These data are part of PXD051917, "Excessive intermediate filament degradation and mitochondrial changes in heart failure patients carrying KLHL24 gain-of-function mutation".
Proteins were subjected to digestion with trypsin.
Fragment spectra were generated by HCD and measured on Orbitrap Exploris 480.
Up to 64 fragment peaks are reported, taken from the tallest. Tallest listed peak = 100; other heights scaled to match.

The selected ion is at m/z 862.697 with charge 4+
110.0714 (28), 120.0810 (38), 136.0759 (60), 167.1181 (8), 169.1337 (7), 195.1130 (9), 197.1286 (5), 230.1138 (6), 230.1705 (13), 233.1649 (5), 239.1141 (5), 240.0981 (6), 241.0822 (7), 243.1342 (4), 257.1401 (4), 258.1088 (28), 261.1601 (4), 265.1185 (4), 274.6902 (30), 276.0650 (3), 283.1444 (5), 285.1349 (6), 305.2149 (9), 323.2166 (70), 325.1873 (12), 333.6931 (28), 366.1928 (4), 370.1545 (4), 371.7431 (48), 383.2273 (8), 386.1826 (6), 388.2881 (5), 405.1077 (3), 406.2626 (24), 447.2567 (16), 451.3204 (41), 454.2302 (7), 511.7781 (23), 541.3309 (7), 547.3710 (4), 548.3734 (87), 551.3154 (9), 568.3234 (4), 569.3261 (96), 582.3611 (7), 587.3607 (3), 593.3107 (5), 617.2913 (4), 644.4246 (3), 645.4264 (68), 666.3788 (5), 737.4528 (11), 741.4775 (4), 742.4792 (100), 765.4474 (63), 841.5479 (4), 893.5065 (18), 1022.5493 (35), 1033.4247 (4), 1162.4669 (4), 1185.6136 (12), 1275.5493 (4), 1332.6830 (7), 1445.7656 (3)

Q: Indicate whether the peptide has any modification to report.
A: Yes, report a TMTpro tag on the N-terminus, carbamidomethylation on C12 and a TMTpro tag on K23.

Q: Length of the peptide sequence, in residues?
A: 23 residues in total.

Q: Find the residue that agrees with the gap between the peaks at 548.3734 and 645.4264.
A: The gap amounts to 97.0530; the matching residue is proline (P) at residue mass 97.0528.

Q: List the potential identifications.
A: (tmtpro)-TYPVQEYFLEDC(cam)IQMTHFVPPPK(tmtpro), 99%

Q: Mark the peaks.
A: 110.0714 H immonium, 120.0810 F immonium, 136.0759 Y immonium, 167.1181 int PP-CO, 169.1337 int PV-CO, 195.1130 int PP, 197.1286 int PV, 230.1138 int QE-CO, 233.1649 int FL-CO, 239.1141 int TH, 240.0981 int QE-H2O, 243.1342 int LE, 257.1401 int HF-CO, 258.1088 int QE, 261.1601 int FL, 274.6902 y2++, 276.0650 int DC(cam), 285.1349 int HF, 305.2149 intact tag, 323.2166 y3++, 325.1873 int PVQ, 370.1545 int MTH, 371.7431 y4++, 386.1826 int THF, 405.1077 int EDC(cam), 406.2626 b1, 451.3204 y1, 454.2302 int PVQE, 541.3309 a2, 548.3734 y2, 551.3154 b2-H2O, 569.3261 b2, 617.2913 int PVQEY, 645.4264 y3, 666.3788 b3, 737.4528 a4, 742.4792 y4, 765.4474 b4, 841.5479 y5, 893.5065 b5, 1022.5493 b6, 1185.6136 b7, 1332.6830 b8, 1445.7656 b9

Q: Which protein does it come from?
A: ATP-dependent RNA helicase A (DHX9, Q08211), residues 567 to 589.

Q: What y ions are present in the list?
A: y1, y2, y3, y4 and y5.

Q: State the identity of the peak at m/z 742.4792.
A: That peak, m/z 742.4792, is y4: the last 4 residues (PPPK), charge 1+.

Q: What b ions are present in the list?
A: b1, b2, b3, b4, b5, b6, b7, b8 and b9.